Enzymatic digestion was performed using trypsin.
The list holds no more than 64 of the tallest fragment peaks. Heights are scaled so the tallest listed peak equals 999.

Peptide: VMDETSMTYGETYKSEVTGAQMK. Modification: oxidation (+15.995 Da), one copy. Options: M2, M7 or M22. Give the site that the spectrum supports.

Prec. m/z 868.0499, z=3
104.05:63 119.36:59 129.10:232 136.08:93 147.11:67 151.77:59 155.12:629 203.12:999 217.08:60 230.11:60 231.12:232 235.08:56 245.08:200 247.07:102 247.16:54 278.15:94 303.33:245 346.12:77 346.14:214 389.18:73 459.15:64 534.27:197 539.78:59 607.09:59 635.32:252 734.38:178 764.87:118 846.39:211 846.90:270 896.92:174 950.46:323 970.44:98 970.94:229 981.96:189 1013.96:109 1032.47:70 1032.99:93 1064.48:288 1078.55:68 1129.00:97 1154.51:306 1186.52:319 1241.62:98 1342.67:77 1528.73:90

Checked against b2 at 231.12, y19²⁺ at 1064.48 and y21²⁺ at 1186.52: M7 fits, no fit for M2. Judged by y6 at 635.32, y15²⁺ at 846.39 and y9 at 950.46, the fit is to M7 and not to M22. Assigned site M7: VMDETSM[Oxidation]TYGETYKSEVTGAQMK.

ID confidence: 0.99
Annotation:
M immonium	104.05
y1-H2O	129.10
Y immonium	136.08
y1	147.11
a2	203.12
int(SE)	217.08
int(TGA)	230.11
b2	231.12
int(SM[Oxidation])	235.08
int(DE)	245.08
int(MD)	247.07
y2	278.15
int(DET)	346.12
b3	346.14
y3-NH3	389.18
y5	534.27
y10²⁺	539.78
y6	635.32
y7	734.38
y14²⁺	764.87
y15²⁺	846.39
y15²⁺ iso1	846.90
y16²⁺	896.92
y9	950.46
y17²⁺	970.44
y18-CH4SO²⁺	981.96
y18²⁺	1013.96
y19²⁺	1064.48
y10	1078.55
y20²⁺	1129.00
y21-CH4SO²⁺	1154.51
y21²⁺	1186.52
y11	1241.62
y12	1342.67
y14	1528.73